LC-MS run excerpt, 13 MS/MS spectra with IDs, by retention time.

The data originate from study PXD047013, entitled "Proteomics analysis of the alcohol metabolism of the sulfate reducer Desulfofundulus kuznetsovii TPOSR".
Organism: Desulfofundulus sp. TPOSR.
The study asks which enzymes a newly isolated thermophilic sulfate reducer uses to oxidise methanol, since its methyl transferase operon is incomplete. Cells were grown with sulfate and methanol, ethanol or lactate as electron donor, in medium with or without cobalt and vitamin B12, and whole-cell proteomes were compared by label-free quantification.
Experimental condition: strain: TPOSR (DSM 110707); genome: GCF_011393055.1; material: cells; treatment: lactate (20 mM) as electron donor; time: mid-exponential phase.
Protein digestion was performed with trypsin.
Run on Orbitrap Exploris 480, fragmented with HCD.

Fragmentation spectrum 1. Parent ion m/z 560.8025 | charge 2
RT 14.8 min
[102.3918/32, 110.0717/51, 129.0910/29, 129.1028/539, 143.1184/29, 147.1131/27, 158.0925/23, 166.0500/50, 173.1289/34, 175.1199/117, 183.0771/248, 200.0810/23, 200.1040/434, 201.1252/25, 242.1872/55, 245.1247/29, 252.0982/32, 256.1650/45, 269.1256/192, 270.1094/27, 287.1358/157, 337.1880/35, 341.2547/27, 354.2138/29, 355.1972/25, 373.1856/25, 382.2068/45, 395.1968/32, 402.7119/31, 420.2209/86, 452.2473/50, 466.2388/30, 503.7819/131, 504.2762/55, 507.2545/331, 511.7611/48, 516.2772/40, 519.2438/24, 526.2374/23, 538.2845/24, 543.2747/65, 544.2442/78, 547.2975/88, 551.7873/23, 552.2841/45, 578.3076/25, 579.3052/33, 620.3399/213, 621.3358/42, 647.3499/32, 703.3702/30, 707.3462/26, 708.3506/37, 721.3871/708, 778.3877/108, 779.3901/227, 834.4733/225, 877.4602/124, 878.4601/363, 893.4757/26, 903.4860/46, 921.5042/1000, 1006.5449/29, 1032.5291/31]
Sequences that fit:
- AQSITISGTSR, almost certain
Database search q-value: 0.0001
Identified fragments: y1 +R = 175.1199; y4 +GTS = 420.2209; y5 +S = 507.2545; y6 +I = 620.3399; y7 +T = 721.3871; y8 +I = 834.4733; y9 +S = 921.5042; b2 +AQ = 200.1040; b3 +S = 287.1358; y1-NH3 = 158.0925; y2-NH3 = 245.1247; y7-H2O = 703.3702; y9-H2O = 903.4860; y9-H2O++ = 452.2473; y10-NH3 = 1032.5291; y10-H2O++ = 516.2772; b2-NH3 = 183.0771; b3-H2O = 269.1256; b3-NH3 = 270.1094; b4-H2O = 382.2068; internal SI-CO = 173.1289; internal SI = 201.1252
Probable co-eluting peptide: IKVAEQQFR (2+), giving b2 = 242.1872; b3 = 341.2547; y4 = 578.3076; y5 = 707.3462; y6 = 778.3877; y7 = 877.4602

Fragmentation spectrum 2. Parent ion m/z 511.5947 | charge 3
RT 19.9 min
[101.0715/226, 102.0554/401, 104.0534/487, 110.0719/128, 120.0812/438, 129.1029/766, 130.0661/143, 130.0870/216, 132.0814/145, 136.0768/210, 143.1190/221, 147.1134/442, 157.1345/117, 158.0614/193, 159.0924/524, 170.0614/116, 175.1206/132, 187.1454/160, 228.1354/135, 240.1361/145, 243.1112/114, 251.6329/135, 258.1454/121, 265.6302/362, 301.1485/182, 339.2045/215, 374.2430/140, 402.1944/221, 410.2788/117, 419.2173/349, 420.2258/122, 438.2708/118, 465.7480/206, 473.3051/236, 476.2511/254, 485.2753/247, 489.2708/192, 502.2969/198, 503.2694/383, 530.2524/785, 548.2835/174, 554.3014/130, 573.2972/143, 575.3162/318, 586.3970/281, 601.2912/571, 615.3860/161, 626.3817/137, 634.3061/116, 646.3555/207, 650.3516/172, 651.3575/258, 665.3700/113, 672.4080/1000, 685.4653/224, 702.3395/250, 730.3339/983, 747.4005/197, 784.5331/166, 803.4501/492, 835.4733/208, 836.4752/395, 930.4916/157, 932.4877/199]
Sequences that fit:
- RMNQAEMGIQNLK, almost certain
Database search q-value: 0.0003
Identified fragments: y1 +K = 147.1134; y3 +NL = 374.2430; y4 +Q = 502.2969; y5 +I = 615.3860; y6 +G = 672.4080; y7 +M = 803.4501; y8 +E = 932.4877; b3 +RMN = 402.1944; b4 +Q = 530.2524; b4++ = 265.6302; b5 +A = 601.2912; b5++ = 301.1485; b6 +E = 730.3339; y1-H2O = 129.1029; y1-NH3 = 130.0870; y4-NH3 = 485.2753; a5 = 573.2972; a6 = 702.3395; imm Q = 101.0715; imm E = 102.0554; imm M = 104.0534

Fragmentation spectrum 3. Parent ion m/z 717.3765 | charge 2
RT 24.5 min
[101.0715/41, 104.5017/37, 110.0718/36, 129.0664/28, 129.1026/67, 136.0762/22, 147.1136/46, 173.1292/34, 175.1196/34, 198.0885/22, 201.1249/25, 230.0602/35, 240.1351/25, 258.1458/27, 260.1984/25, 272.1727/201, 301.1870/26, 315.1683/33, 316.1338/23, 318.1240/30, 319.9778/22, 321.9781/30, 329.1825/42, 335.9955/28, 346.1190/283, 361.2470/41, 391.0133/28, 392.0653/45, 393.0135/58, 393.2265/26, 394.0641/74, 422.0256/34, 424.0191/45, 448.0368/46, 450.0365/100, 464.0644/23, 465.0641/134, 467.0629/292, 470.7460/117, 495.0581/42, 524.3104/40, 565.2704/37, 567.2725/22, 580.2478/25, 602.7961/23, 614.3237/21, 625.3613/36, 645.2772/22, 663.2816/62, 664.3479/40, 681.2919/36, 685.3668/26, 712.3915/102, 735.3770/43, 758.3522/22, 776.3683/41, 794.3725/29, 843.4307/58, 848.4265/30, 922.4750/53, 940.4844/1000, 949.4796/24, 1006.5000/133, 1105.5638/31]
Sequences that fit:
- ISGAVGTYANIDPR, almost certain
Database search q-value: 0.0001
Identified fragments: y1 +R = 175.1196; y2 +P = 272.1727; y5 +NID = 614.3237; y6 +A = 685.3668; y7 +Y = 848.4265; y8 +T = 949.4796; y9 +G = 1006.5000; y10 +V = 1105.5638; b2 +IS = 201.1249; b3 +G = 258.1458; b4 +A = 329.1825; b3-H2O = 240.1351; a2 = 173.1292; a4 = 301.1870; imm Y = 136.0762

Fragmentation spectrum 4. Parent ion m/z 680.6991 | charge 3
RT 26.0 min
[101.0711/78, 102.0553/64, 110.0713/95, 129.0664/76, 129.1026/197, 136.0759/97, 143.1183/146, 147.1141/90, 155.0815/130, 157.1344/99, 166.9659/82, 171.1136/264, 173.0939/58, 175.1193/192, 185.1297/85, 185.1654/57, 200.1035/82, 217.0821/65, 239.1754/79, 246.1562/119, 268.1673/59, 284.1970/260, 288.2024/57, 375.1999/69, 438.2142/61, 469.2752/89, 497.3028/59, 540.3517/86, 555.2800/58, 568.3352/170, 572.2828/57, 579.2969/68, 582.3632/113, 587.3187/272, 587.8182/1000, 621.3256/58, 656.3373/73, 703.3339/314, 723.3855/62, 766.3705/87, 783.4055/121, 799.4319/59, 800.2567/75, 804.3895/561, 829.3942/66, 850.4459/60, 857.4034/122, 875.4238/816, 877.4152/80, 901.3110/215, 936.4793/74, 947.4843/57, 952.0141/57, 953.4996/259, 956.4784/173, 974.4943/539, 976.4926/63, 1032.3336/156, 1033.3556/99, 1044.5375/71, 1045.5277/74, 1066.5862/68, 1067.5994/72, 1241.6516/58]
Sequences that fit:
- VAIVTNSGGPGIVATDNVEAR, almost certain
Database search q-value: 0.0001
Identified fragments: y1 +R = 175.1193; y2 +A = 246.1562; y3 +E = 375.1999; y6 +DNV = 703.3339; y7 +T = 804.3895; y8 +A = 875.4238; y8++ = 438.2142; y9 +V = 974.4943; y12 +PGI = 1241.6516; y12++ = 621.3256; b2 +VA = 171.1136; b3 +I = 284.1970; b9 = 799.4319; b11 +PG = 953.4996; b12 +I = 1066.5862; y8-H2O = 857.4034; y9-H2O = 956.4784; b11-NH3 = 936.4793; a2 = 143.1183; internal GP = 155.0815; internal AI-CO = 157.1344; internal AT = 173.0939; internal AI = 185.1297; internal TD = 217.0821; internal PGI = 268.1673; imm E = 102.0553

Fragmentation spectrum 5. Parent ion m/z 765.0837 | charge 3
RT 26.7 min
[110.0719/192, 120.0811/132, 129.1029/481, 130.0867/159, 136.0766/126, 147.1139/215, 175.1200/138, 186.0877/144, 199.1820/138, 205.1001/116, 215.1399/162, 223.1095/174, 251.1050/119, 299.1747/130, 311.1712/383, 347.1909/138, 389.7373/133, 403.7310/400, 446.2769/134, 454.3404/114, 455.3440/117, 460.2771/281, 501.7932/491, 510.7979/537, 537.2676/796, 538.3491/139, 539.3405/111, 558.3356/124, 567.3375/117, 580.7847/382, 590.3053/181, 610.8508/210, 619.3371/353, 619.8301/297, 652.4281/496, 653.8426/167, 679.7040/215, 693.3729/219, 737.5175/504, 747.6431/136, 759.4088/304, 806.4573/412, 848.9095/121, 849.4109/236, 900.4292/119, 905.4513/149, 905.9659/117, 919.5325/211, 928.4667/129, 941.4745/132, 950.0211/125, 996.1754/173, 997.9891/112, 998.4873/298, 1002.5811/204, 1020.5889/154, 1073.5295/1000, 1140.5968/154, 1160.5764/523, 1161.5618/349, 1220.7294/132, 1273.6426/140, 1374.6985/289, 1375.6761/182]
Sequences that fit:
- KEHGLQIITLSPEEKAAWDK, highly likely
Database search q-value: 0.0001
Identified fragments: y1 +K = 147.1139; y9 = 1073.5295; y9++ = 537.2676; y10 +S = 1160.5764; y10++ = 580.7847; y11 +L = 1273.6426; y12 +T = 1374.6985; y17++ = 950.0211; b6 = 693.3729; b6++ = 347.1909; b7 +I = 806.4573; b7++ = 403.7310; b8 +I = 919.5325; b8++ = 460.2771; b9 +T = 1020.5889; b9++ = 510.7979; b10++ +L = 567.3375; b11++ +S = 610.8508; y1-H2O = 129.1029; y1-NH3 = 130.0867; b9-H2O = 1002.5811; b9-H2O++ = 501.7932; b10-H2O++ = 558.3356; p-NH3+++ = 759.4088; internal IT = 215.1399; internal GLQ = 299.1747; imm H = 110.0719

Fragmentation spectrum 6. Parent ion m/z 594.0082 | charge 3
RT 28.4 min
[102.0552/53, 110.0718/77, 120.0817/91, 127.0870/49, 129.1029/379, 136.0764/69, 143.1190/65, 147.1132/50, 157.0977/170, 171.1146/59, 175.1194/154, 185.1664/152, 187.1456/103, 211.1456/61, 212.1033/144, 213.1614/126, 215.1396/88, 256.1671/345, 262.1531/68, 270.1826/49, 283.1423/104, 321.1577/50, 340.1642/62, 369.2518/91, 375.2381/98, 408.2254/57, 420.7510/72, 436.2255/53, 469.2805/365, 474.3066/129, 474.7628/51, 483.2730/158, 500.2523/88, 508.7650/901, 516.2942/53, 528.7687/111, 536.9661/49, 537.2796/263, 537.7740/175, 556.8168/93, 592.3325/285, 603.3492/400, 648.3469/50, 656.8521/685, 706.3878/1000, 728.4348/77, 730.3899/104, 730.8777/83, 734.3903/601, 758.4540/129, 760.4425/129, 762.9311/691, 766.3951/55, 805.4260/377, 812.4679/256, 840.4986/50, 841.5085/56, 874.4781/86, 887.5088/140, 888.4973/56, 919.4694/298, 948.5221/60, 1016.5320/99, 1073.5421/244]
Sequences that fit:
- GVVLVEAFPGRPVHFR, almost certain
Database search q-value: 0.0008
Identified fragments: y1 +R = 175.1194; y8++ = 483.2730; y9++ +F = 556.8168; y10++ +A = 592.3325; y11++ +E = 656.8521; y12++ +V = 706.3878; y13++ +L = 762.9311; y14++ +V = 812.4679; b2 +GV = 157.0977; b3 +V = 256.1671; b4 +L = 369.2518; y8-NH3 = 948.5221; y8-NH3++ = 474.7628; y11-NH3++ = 648.3469; a2 = 129.1029; internal VL-CO = 185.1664; internal VL = 213.1614; imm E = 102.0552; imm H = 110.0718; imm F = 120.0817

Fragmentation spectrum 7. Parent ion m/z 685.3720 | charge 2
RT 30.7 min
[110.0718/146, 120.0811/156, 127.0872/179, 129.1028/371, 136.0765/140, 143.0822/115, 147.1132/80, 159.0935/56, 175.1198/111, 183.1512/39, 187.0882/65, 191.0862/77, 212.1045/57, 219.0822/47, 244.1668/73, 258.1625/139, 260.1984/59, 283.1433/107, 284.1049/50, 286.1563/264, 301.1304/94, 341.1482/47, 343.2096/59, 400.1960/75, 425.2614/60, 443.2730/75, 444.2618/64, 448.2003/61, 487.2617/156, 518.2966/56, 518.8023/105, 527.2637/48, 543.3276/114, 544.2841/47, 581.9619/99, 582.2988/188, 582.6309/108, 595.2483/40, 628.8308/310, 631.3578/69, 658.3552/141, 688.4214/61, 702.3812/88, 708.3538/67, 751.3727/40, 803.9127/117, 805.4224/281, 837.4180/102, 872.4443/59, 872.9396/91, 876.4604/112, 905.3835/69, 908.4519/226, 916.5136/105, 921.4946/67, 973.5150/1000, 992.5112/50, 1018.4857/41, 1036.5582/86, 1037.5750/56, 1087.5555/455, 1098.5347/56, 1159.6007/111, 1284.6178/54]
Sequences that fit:
- IPGGETLAEVVER, highly likely
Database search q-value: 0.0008
Identified fragments: y1 +R = 175.1198; y6 = 702.3812; y8 +TL = 916.5136; y11 +GGE = 1159.6007; y12++ +P = 628.8308; a2 = 183.1512

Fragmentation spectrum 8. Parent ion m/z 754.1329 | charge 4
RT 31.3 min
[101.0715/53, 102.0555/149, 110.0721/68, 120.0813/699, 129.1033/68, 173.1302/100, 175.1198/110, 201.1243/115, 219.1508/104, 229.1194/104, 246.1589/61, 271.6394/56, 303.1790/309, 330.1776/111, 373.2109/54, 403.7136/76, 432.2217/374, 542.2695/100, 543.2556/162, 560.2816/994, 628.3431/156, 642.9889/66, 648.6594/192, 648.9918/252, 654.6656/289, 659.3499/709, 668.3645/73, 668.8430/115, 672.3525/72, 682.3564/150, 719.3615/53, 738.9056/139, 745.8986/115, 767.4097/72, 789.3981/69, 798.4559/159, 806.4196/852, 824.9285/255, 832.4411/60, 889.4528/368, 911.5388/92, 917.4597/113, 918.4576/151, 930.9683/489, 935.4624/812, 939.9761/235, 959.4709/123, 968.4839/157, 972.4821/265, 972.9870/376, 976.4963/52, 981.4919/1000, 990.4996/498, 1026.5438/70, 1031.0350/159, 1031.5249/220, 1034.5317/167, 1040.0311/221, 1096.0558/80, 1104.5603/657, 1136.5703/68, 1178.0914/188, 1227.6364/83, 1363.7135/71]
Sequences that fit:
- SLGRVDGLINNSHLGDETTVEFVQEGAR, almost certain
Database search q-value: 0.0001
Identified fragments: y1 +R = 175.1198; y2 +A = 246.1589; y3 +G = 303.1790; y4 +E = 432.2217; y5 +Q = 560.2816; y6 +V = 659.3499; y6++ = 330.1776; y7 +F = 806.4196; y7++ = 403.7136; y8 +E = 935.4624; y9 +V = 1034.5317; b2 +SL = 201.1243; b6 = 628.3431; b8 +GL = 798.4559; b9 +I = 911.5388; b13 = 1363.7135; b13++ = 682.3564; b14++ +L = 738.9056; b15++ +G = 767.4097; b16++ +D = 824.9285; b17++ +E = 889.4528; b18++ +T = 939.9761; b19++ +T = 990.4996; b20++ +V = 1040.0311; b21++ +E = 1104.5603; b22++ +F = 1178.0914; b23++ +V = 1227.6364; y5-H2O = 542.2695; y5-NH3 = 543.2556; y5-H2O++ = 271.6394; y7-NH3 = 789.3981; y8-H2O = 917.4597; b18-H2O++ = 930.9683; b19-H2O++ = 981.4919; b20-H2O++ = 1031.0350; b20-NH3++ = 1031.5249; a2 = 173.1302; internal VE = 229.1194; imm Q = 101.0715; imm E = 102.0555; imm H = 110.0721; imm F = 120.0813

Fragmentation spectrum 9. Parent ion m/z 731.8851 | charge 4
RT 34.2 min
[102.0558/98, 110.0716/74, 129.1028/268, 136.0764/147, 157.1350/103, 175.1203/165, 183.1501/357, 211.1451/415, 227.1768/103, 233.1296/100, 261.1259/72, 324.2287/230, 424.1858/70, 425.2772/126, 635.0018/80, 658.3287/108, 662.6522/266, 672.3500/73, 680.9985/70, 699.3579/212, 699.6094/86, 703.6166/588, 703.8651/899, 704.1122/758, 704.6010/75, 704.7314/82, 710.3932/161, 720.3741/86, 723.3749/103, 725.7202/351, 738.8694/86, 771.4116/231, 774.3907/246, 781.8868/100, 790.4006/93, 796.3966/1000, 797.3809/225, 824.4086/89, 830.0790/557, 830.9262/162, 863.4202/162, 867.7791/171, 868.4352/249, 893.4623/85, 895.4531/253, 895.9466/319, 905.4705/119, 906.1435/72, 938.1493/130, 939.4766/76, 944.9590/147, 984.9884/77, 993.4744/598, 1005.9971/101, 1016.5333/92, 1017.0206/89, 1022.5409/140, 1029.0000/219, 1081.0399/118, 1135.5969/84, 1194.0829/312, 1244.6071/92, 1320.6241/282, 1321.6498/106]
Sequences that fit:
- IPLLTPEEEIELAKRMEQGDEEAKR, highly likely
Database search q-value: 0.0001
Identified fragments: y1 +R = 175.1203; y12++ = 738.8694; y13++ +A = 774.3907; y14++ +L = 830.9262; y15++ +E = 895.4531; y16+++ +I = 635.0018; y17++ +E = 1016.5333; y18++ +E = 1081.0399; y20++ +PE = 1194.0829; y20+++ = 796.3966; y21++ +T = 1244.6071; y21+++ = 830.0790; y22+++ +L = 867.7791; y23+++ +L = 905.4705; y24++++ +P = 703.6166; b2 +IP = 211.1451; b3 +L = 324.2287; b9 = 1022.5409; a2 = 183.1501; internal PLLT = 425.2772; imm E = 102.0558; y24++++ iso1 = 703.8651; y24++++ iso2 = 704.1122
Probable co-eluting peptide: VGVDGVMLVAPYYNKPSQDGLYEHFK (4+), giving b7 = 658.3287; b8 = 771.4116; y7 = 893.4623; y11 = 1320.6241

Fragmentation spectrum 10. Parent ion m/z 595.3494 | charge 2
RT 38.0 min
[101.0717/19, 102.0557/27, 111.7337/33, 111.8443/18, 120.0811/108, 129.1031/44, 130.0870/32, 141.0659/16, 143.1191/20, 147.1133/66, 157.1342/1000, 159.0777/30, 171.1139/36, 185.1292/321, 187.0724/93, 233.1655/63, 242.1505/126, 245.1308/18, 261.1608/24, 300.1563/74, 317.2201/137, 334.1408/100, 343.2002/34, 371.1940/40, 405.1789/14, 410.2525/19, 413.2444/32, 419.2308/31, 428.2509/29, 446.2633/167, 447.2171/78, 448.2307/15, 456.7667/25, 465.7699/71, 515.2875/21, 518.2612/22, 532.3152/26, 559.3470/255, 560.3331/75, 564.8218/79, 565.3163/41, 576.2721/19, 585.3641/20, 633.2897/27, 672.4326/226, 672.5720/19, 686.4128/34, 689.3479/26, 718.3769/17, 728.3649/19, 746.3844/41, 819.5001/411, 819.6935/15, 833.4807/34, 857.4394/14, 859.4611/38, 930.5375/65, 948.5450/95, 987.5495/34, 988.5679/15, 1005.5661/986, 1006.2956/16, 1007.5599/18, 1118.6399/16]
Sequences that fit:
- ALGEFIIEGIK, almost certain
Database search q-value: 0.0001
Identified fragments: y1 +K = 147.1133; y3 +GI = 317.2201; y4 +E = 446.2633; y5 +I = 559.3470; y6 +I = 672.4326; y7 +F = 819.5001; y7++ = 410.2525; y8 +E = 948.5450; y9 +G = 1005.5661; y10 +L = 1118.6399; b2 +AL = 185.1292; b3 +G = 242.1505; b4 +E = 371.1940; b5 +F = 518.2612; y1-H2O = 129.1031; y1-NH3 = 130.0870; y4-H2O = 428.2509; y8-H2O = 930.5375; y8-H2O++ = 465.7699; y9-H2O = 987.5495; a2 = 157.1342; a4 = 343.2002; internal LG-CO = 143.1191; internal GE-CO = 159.0777; internal LG = 171.1139; internal GE = 187.0724; internal FI-CO = 233.1655; internal FI = 261.1608; internal LGE = 300.1563; internal GEF = 334.1408; internal IIEG = 413.2444; imm E = 102.0557; imm F = 120.0811

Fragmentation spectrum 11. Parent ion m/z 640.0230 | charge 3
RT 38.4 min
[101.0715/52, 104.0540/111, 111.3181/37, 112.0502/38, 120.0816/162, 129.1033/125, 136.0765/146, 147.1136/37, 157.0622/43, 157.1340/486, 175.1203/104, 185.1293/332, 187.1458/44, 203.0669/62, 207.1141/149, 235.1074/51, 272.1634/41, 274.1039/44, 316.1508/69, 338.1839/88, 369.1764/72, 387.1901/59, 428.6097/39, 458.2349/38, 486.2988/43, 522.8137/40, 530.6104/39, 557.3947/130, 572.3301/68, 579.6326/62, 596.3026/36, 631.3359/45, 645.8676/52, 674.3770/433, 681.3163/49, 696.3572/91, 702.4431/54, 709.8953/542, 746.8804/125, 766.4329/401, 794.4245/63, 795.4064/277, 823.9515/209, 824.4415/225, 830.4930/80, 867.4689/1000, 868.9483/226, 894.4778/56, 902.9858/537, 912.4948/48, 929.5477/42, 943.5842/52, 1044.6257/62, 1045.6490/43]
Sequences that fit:
- IASDLAGFTLGEADLLRR, almost certain
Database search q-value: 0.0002
Identified fragments: y1 +R = 175.1203; y4 +LLR = 557.3947; y10++ = 572.3301; y11++ +F = 645.8676; y12++ +G = 674.3770; y13++ +A = 709.8953; y14++ +L = 766.4329; y15++ +D = 823.9515; y16++ +S = 867.4689; y17++ +A = 902.9858; b2 +IA = 185.1293; b3 +S = 272.1634; b4 +D = 387.1901; y8-NH3 = 912.4948; y17-NH3++ = 894.4778; b4-H2O = 369.1764; a2 = 157.1340; internal SD = 203.0669; internal ASD = 274.1039; internal SDL = 316.1508; imm F = 120.0816

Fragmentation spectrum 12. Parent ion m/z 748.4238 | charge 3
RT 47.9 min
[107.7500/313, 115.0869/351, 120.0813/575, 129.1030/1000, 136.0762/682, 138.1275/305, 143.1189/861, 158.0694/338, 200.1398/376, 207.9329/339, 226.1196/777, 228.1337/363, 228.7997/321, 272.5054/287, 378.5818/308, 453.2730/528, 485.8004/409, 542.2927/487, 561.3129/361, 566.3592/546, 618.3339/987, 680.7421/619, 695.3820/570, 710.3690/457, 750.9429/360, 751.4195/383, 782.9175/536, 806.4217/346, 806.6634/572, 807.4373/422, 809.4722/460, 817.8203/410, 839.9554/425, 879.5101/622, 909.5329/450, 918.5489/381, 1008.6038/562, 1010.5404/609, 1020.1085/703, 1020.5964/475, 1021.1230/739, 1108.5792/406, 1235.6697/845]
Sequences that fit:
- IPLELLTEVPQMALTSGFRK, highly likely
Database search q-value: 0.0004
Identified fragments: y6 = 695.3820; y8 +AL = 879.5101; y9 +M = 1010.5404; y11 +PQ = 1235.6697; y11++ = 618.3339; y14++ +TEV = 782.9175; b4 = 453.2730; b5 +L = 566.3592; b8 +LTE = 909.5329; b9 +V = 1008.6038; y1-H2O = 129.1030; imm F = 120.0813

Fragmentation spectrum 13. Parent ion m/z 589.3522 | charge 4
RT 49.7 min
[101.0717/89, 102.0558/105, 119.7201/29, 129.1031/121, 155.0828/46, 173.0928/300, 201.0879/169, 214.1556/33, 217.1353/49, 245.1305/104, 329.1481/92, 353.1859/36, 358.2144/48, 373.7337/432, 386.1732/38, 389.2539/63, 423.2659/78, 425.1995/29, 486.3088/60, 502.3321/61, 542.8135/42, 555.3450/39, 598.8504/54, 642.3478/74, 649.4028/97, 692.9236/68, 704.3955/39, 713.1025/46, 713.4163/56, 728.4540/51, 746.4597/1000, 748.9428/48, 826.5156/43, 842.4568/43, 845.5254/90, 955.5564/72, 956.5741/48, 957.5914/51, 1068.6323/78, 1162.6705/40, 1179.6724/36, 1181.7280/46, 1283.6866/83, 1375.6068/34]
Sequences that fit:
- AEQLETGLKVVDLLVPFLKGGK, highly likely
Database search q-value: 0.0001
Identified fragments: y4 = 389.2539; y5 +L = 502.3321; y6 +F = 649.4028; y6+++ = 217.1353; y7 +P = 746.4597; y7++ = 373.7337; y8 +V = 845.5254; y8++ = 423.2659; y13++ = 692.9236; b2 +AE = 201.0879; b3 +Q = 329.1481; b12 = 1283.6866; b12++ = 642.3478; y1-H2O = 129.1031; y20-H2O++ = 1068.6323; b4-NH3 = 425.1995; a2 = 173.0928; internal PF = 245.1305; internal PFL = 358.2144; internal PFLK = 486.3088; imm Q = 101.0717; imm E = 102.0558